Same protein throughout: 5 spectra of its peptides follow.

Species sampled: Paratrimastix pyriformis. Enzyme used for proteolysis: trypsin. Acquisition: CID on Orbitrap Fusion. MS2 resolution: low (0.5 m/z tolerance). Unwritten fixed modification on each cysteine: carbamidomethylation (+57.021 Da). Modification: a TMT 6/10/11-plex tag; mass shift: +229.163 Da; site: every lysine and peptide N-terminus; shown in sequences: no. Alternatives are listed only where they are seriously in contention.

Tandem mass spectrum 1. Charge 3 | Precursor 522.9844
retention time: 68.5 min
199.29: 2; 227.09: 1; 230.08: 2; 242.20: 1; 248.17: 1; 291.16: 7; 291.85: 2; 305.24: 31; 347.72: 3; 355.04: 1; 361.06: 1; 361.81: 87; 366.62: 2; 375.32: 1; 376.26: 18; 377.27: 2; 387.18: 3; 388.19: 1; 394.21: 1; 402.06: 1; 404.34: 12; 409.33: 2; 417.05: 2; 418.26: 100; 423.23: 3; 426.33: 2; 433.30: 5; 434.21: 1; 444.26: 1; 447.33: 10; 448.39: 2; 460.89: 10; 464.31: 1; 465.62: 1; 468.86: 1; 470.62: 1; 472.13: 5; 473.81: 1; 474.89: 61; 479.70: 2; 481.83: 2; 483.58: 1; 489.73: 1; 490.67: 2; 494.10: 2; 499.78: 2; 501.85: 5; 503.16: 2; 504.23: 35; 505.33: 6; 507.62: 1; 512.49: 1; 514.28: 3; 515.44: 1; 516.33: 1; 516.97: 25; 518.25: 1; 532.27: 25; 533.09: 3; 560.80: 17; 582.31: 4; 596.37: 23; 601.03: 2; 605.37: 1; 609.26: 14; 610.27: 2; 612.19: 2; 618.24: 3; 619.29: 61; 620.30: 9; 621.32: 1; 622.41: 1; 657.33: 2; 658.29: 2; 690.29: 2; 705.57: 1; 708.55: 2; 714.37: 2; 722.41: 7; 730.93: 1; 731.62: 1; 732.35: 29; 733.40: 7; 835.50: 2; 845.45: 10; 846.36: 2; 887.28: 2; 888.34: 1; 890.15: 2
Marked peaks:
y1: 376.26
y2: 447.33
y3: 504.23
y4: 619.29
y5: 732.35
y6: 845.45
y6^2: 423.23
y7^2: 479.70
b3: 472.13
b4: 609.26
b4^2: 305.24
b5: 722.41
b5^2: 361.81
b6^2: 418.26
b7^2: 474.89
b8^2: 532.27
b9^2: 560.80
b10^2: 596.37
a2: 387.18
precursor-18^3: 516.97
y1 13C: 377.27
y2 13C: 448.39
y3 13C: 505.33
b4 13C: 610.27
y4 13C: 620.30
y5 13C: 733.40
y6 13C: 846.36
Putative IDs: {"ANGHLLIDGAK": "high, 99%"}

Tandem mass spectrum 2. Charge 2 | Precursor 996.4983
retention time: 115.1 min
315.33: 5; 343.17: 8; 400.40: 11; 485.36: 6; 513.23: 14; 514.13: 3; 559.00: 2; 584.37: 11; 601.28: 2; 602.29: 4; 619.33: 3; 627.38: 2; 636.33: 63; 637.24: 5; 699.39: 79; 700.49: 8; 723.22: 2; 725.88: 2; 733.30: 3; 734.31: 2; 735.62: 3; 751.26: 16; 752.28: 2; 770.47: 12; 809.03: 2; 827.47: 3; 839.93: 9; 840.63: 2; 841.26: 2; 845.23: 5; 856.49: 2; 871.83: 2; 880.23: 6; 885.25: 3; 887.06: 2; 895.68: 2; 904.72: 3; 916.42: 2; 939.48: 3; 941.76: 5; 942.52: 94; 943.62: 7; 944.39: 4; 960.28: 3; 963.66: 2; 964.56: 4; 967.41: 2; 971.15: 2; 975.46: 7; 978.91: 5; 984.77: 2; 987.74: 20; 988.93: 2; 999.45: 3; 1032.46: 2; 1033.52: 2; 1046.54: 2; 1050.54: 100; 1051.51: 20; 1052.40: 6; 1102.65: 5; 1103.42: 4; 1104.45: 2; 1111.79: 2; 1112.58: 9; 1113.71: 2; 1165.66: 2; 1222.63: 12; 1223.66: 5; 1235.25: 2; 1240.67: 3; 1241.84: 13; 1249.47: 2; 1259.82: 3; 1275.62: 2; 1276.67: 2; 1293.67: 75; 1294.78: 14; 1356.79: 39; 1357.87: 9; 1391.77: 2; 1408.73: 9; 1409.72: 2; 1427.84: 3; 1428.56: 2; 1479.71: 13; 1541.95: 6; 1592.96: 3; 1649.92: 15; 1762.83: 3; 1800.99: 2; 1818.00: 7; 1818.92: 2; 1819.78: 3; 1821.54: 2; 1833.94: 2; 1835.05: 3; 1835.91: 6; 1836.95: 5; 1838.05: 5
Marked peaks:
y5: 636.33
y6: 751.26
y7: 880.23
y9: 1050.54
y11: 1222.63
y12: 1293.67
y13: 1408.73
y14: 1479.71
y15: 1592.96
y16: 1649.92
b1: 343.17
b2: 400.40
b3: 513.23
b4: 584.37
b5: 699.39
b6: 770.47
b7: 827.47
b8: 942.52
b9: 999.45
b10: 1112.58
b11: 1241.84
b12: 1356.79
b13: 1427.84
b14: 1541.95
b16: 1818.00
y5-17: 619.33
y6-18: 733.30
y8-18: 975.46
y9-18: 1032.46
y9-17: 1033.52
y12-18: 1275.62
y12-17: 1276.67
y13-17: 1391.77
a1: 315.33
a3: 485.36
precursor-18^2: 987.74
b3 13C: 514.13
y5 13C: 637.24
b5 13C: 700.49
y6 13C: 752.28
b8 13C: 943.62
y9 13C: 1051.51
b10 13C: 1113.71
y12 13C: 1294.78
b12 13C: 1357.87
b16 13C: 1818.92
Putative IDs: {"LGLADAGDGIEDANFER": "high, 99%"}

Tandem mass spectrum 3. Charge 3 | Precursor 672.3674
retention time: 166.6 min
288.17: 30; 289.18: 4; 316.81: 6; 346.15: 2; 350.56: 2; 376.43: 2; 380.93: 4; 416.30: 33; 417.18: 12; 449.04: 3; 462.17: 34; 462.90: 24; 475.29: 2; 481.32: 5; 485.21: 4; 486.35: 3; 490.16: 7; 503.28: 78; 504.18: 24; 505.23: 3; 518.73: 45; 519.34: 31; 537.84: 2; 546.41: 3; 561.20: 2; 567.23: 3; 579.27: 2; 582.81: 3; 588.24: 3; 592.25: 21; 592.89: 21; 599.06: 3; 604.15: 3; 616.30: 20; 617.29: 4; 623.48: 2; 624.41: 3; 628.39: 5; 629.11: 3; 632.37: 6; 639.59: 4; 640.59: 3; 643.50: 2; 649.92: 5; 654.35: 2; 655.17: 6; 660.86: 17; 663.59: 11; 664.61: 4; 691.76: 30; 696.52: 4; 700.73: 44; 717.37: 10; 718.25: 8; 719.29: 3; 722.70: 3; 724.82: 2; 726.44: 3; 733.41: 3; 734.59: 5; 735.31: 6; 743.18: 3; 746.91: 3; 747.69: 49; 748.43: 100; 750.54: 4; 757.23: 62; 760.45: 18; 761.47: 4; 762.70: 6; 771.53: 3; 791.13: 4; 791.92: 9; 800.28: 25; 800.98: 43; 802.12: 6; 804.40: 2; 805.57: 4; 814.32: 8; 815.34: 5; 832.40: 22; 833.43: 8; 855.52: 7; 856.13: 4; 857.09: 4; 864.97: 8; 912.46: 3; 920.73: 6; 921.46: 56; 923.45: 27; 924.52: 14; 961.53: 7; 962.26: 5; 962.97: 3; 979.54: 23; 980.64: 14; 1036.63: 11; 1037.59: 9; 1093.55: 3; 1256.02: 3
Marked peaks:
y2: 288.17
y3: 416.30
y4: 503.28
y5: 616.30
y6: 717.37
y7: 832.40
y8: 979.54
y10^2: 628.39
b4: 632.37
b5: 760.45
b6: 923.45
b7: 1036.63
b7^2: 518.73
b8^2: 592.25
b10^2: 700.73
b11^2: 757.23
b12^2: 800.28
b14^2: 921.46
a2 or b6^2: 462.17
y3 13C: 417.18
y4 13C: 504.18
y5 13C: 617.29
b5 13C: 761.47
y7 13C: 833.43
b6 13C: 924.52
y8 13C: 980.64
Putative IDs: {"LM[Oxidation]AAQYLFDTISQLR": "high, 99%"}

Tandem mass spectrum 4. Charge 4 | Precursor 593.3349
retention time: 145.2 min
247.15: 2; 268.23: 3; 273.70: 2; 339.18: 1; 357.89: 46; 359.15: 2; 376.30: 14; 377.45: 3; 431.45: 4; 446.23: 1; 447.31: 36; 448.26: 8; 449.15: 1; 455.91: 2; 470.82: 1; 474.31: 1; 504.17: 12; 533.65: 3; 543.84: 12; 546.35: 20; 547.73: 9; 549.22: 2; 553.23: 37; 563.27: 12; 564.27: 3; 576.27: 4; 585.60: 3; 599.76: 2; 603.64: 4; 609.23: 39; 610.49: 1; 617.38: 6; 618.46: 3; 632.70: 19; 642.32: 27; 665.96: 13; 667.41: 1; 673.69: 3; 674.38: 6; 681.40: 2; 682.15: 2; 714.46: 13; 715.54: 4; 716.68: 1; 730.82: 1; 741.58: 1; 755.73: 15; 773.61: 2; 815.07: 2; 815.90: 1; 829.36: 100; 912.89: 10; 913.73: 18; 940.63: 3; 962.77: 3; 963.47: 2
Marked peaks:
y1: 376.30
y2: 447.31
y3: 546.35
y3^2: 273.70
y4: 617.38
y5: 714.46
y5^2: 357.89
y6^2: 431.45
b3: 563.27
b6^2: 455.91
b10^2: 755.73
b10^3: 504.17
b11^2: 829.36
b11^3: 553.23
b13^2: 912.89
b13^3: 609.23
b14^2: 962.77
b4-18 or b14^3: 642.32
y1 13C: 377.45
b3 13C: 564.27
y4 13C: 618.46
y5 13C: 715.54
Putative IDs: {"FADPLHWLHYFPAVAK": "high, 99%"}

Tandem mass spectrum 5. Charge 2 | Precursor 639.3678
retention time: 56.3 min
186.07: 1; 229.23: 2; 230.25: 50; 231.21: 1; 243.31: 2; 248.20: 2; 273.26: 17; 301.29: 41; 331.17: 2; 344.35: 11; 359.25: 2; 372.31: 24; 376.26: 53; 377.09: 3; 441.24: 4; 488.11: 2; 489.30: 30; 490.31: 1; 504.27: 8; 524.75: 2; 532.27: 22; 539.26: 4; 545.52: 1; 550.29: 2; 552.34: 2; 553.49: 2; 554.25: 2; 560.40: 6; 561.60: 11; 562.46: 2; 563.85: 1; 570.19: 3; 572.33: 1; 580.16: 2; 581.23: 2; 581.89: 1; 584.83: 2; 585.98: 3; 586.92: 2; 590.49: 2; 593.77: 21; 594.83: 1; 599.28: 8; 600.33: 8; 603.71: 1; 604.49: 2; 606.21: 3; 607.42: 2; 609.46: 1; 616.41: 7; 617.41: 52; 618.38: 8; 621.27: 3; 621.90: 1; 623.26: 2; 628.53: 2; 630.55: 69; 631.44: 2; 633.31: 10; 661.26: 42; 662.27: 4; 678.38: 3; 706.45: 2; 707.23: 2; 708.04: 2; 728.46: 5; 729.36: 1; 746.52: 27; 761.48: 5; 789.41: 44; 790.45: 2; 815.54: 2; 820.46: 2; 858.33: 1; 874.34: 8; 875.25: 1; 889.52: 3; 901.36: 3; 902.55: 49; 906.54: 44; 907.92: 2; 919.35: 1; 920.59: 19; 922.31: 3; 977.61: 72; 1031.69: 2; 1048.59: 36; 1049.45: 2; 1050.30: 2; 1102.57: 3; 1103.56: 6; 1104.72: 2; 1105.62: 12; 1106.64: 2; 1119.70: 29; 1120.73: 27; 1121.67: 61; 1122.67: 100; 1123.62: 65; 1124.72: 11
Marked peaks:
y1: 376.26
y3: 617.41
y4: 746.52
y5: 906.54
y6: 977.61
b1: 301.29
b2: 372.31
b3: 532.27
b4: 661.26
b5: 789.41
b6: 902.55
y1-17: 359.25
y4-18: 728.46
y5-17: 889.52
a1: 273.26
a2: 344.35
a3: 504.27
a5: 761.48
y2 or y6^2: 489.30
precursor-18^2: 630.55
y1 13C: 377.09
y3 13C: 618.38
b4 13C: 662.27
y4-18 13C: 729.36
b5 13C: 790.45
Putative IDs: {"AACEQLK": "high, 99%"}

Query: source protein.
leucine--tRNA ligase (PAPYR_1880, A0ABQ8URH5).

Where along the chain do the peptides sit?
FADPLHWLHYFPAVAK (186-201), AACEQLK (478-484), ANGHLLIDGAK (740-750), LGLADAGDGIEDANFER (775-791), LMAAQYLFDTISQLR (968-982).

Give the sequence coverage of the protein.
Residue count: 66 covered of 1165 total (6%).